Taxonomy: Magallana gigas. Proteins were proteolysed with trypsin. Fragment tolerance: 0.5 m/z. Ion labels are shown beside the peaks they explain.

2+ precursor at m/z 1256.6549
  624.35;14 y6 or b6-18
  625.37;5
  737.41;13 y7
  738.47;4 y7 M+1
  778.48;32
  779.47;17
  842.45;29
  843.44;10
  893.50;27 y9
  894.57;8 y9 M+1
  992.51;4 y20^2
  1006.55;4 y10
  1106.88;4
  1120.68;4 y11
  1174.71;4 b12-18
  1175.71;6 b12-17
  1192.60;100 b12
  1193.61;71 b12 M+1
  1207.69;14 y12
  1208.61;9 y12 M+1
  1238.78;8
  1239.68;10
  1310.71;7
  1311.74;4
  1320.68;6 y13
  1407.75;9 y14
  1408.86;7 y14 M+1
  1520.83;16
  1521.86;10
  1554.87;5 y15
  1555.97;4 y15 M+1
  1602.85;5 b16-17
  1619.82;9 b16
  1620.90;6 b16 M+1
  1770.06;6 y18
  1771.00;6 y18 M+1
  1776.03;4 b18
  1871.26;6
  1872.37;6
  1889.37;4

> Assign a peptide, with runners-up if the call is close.
LTNAELTGGTFSLSNIGVIGGTYAR, 99%

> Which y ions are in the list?
y7, y9, y10, y11, y12, y13, y14, y15, y18 and y20.

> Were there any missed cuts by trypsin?
No site was missed.